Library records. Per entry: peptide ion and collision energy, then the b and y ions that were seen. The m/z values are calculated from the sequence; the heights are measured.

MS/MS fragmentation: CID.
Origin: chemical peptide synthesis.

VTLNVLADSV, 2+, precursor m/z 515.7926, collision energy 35
201.123, 3 "b2"
205.118, 11 "y2"
314.207, 2 "b3"
320.145, 17 "y3"
391.182, 36 "y4"
428.250, 12 "b4"
504.266, 100 "y5"
527.319, 68 "b5"
603.335, 7 "y6"
640.403, 69 "b6"
711.440, 34 "b7"
717.378, 3 "y7"
826.467, 21 "b8"
830.462, 2 "y8"
913.499, 17 "b9"

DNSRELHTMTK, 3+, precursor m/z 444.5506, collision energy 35
147.113, 8 "y1"
230.077, 8 "b2"
237.109, 2 "b4++"
240.628, 12 "y4++"
248.160, 8 "y2"
309.157, 25 "y5++"
317.109, 5 "b3"
358.172, 2 "b6++"
365.699, 73 "y6++"
379.201, 10 "y3"
426.702, 73 "b7++"
430.221, 15 "y7++"
477.225, 18 "b8++"
480.249, 50 "y4"
508.271, 5 "y8++"
542.746, 15 "b9++"
551.787, 32 "y9++"
593.269, 40 "b10++"
602.253, 100 "b5"
608.809, 8 "y10++"
617.308, 18 "y5"
715.337, 20 "b6"
852.396, 5 "b7"

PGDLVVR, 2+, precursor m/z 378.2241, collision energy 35
155.081, 19 "b2"
175.119, 21 "y1"
270.108, 52 "b3"
274.187, 27 "y2"
329.698, 4 "y6++"
373.256, 37 "y3"
383.193, 6 "b4"
482.261, 16 "b5"
486.340, 34 "y4"
581.329, 7 "b6"
601.367, 58 "y5"
658.388, 100 "y6"

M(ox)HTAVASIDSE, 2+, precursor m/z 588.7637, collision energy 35
235.092, 19 "y2"
278.631, 2 "b5++"
285.102, 3 "b2"
314.150, 6 "b6++"
350.119, 25 "y3"
357.666, 3 "b7++"
386.149, 5 "b3"
414.208, 9 "b8++"
457.186, 27 "b4"
463.203, 22 "y4"
471.721, 25 "b9++"
515.237, 100 "b10++"
550.235, 37 "y5"
556.255, 68 "b5"
621.273, 32 "y6"
627.292, 49 "b6"
714.324, 32 "b7"
720.341, 7 "y7"
791.378, 2 "y8"
827.408, 60 "b8"
892.426, 2 "y9"
942.435, 54 "b9"
1029.485, 24 "y10"

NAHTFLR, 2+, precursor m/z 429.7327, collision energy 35
175.119, 6 "y1"
186.087, 3 "b2"
288.203, 4 "y2"
323.146, 7 "b3"
337.193, 100 "y5++"
342.677, 4 "b6++"
372.711, 9 "y6++"
424.194, 1 "b4"
435.271, 7 "y3"
536.319, 31 "y4"
571.262, 1 "b5"
673.378, 14 "y5"
684.346, 3 "b6"

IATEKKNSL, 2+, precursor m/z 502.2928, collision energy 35
185.128, 13 "b2"
231.140, 7 "y4++"
410.232, 100 "y7++"
436.745, 47 "b8++"
445.751, 67 "y8++"
589.367, 13 "y5"
671.409, 7 "b6"
819.457, 40 "y7"
890.494, 13 "y8"

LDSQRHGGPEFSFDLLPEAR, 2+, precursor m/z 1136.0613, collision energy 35
472.251, 3 "y4"
585.336, 1 "y5"
600.310, 2 "b5"
662.333, 2 "y11++"
698.420, 30 "y6"
787.355, 2 "b14++"
794.390, 2 "b7"
813.446, 1 "y7"
836.410, 1 "y15++"
843.897, 2 "b15++"
900.439, 1 "b16++"
914.460, 2 "y16++"
960.515, 1 "y8"
978.490, 1 "y17++"
1013.487, 11 "b18++"
1022.006, 100 "y18++"
1047.547, 3 "y9"
1049.005, 3 "b19++"
1077.507, 7 "b10"
1079.519, 3 "y19++"
1194.615, 8 "y10"
1224.576, 2 "b11"
1420.711, 2 "y12"
1458.676, 2 "b13"
1477.732, 2 "y13"
1534.754, 7 "y14"
1573.703, 40 "b14"
1671.812, 12 "y15"
1686.787, 2 "b15"
1799.871, 7 "b16"

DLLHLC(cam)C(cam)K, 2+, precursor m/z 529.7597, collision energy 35
229.118, 27 "b2"
290.633, 2 "y4++"
307.143, 10 "y2"
342.202, 5 "b3"
359.162, 56 "y5++"
376.692, 1 "b6++"
415.704, 78 "y6++"
456.707, 3 "b7++"
467.174, 45 "y3"
472.246, 46 "y7++"
479.261, 32 "b4"
580.258, 72 "y4"
592.345, 20 "b5"
717.317, 100 "y5"
752.376, 12 "b6"
830.401, 28 "y6"
912.407, 12 "b7"
943.485, 3 "y7"

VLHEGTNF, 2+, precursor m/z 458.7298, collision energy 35
166.086, 48 "y1"
213.160, 5 "b2"
280.129, 16 "y2"
350.219, 34 "b3"
376.190, 36 "b7++"
381.177, 5 "y3"
409.196, 14 "y7++"
438.198, 5 "y4"
479.261, 7 "b4"
536.283, 5 "b5"
567.241, 7 "y5"
637.330, 30 "b6"
704.300, 11 "y6"
751.373, 100 "b7"
817.384, 5 "y7"

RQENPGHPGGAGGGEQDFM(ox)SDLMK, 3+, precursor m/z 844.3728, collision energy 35
278.153, 1 "y2"
297.152, 1 "y5++"
313.156, 3 "b5++"
391.237, 6 "y3"
410.196, 5 "b7++"
414.210, 5 "b3"
444.204, 1 "y7++"
458.723, 2 "b8++"
487.234, 1 "b9++"
501.717, 1 "y8++"
506.264, 2 "y4"
515.744, 5 "b10++"
528.253, 7 "b4"
551.263, 5 "b11++"
565.746, 1 "y9++"
579.774, 4 "b12++"
593.296, 2 "y5"
608.284, 4 "b13++"
625.305, 3 "b5"
630.268, 3 "y10++"
636.795, 5 "b14++"
658.779, 4 "y11++"
682.327, 14 "b6"
687.289, 7 "y12++"
701.316, 9 "b15++"
715.800, 3 "y13++"
740.332, 5 "y6"
751.319, 8 "y14++"
765.346, 7 "b16++"
779.829, 11 "y15++"
808.340, 10 "y16++"
819.386, 54 "b7"
822.859, 100 "b17++"
856.866, 18 "y17++"
887.400, 8 "y7"
896.393, 6 "b18++"
916.438, 4 "b8"
925.396, 4 "y18++"
953.907, 2 "y19++"
969.911, 5 "b19++"
973.460, 2 "b9"
1002.427, 7 "y8"
1013.427, 3 "b20++"
1030.481, 3 "b10"
1059.454, 4 "y21++"
1070.941, 15 "b21++"
1101.518, 2 "b11"
1123.976, 10 "y22++"
1127.483, 8 "b22++"
1130.486, 6 "y9"
1158.540, 1 "b12"
1188.005, 3 "y23++"
1193.003, 4 "b23++"
1259.528, 3 "y10"
1316.550, 3 "y11"
1373.571, 4 "y12"
1430.593, 4 "y13"
1712.725, 1 "y17"